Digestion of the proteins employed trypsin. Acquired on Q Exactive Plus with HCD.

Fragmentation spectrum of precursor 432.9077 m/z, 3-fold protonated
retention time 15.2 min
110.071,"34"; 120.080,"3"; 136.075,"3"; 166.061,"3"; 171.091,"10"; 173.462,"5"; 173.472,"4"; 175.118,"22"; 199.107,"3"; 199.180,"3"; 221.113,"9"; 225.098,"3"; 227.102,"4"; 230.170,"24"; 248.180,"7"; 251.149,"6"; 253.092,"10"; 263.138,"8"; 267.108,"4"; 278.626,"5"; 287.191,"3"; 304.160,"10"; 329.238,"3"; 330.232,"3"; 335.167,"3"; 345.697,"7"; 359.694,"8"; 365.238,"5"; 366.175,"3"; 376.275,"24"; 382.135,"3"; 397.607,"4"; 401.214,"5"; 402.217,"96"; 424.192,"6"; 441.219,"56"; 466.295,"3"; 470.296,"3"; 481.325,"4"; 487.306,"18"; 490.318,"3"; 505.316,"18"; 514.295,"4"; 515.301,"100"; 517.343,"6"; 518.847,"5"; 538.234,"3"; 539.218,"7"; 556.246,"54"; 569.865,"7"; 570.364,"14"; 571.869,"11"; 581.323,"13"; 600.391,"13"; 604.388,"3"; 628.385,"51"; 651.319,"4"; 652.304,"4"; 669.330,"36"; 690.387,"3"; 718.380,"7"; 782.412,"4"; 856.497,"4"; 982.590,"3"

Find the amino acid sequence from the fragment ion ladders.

For the precursor at m/z 432.9077 in charge state 3+, the neutral mass is 1295.701 Da.

In the y series, reading runs from the C-terminus and begins at water plus a proton (19.018):
y1 175.118: +156.100 = R
y2 304.160: +129.042 = E
y3 441.219: +137.059 = H
y4 556.246: +115.027 = D
y5 669.330: +113.084 = L/I
y6 782.412: +113.082 = L/I
Interval from the last y ion to the full peptide (MH+): 514.30 = a mass that would fit E + R, or V + W, after taking off the terminal +229.16

With a proton (1.007) as the starting point, the b ladder from the N-terminus reads:
b1 287.191: +286.184 = G with the terminal +229.16
b2 402.217: +115.026 = D
b3 515.301: +113.084 = L/I
b4 628.385: +113.084 = L/I
b6 856.497: +228.112 = a mass that would fit D + L/I, or E + V, or M + P
Beyond the last b ion, up to the whole peptide (MH+, less water): 422.20 = an unresolved gap

The peptide in the match is [TMT6plex]-GDLLIDHER, at 1295.704 Da by calculation. Note that the steps do not separate L from I.

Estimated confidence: 0.99
Fragment assignments: b3 = 515.301; b2 = 402.217; y3 = 441.219; y4 = 556.246; b4 = 628.385; y5 = 669.330; imm H = 110.071; cleaved tag = 230.170; y1 = 175.118; a3 = 487.306; a4 = 600.391; y2 = 304.160; int(DH) = 253.092; y3^2+ = 221.113; y4-NH3 = 539.218; y3-NH3 = 424.192; y4^2+ = 278.626; int(HE) = 267.108; y6 = 782.412; b6 = 856.497; y5-NH3 = 652.304; y5-H2O = 651.319; int(DHE) = 382.135; y4-H2O = 538.234; int(DH-CO) = 225.098; y5^2+ = 335.167; int(IDH) = 366.175; b1 = 287.191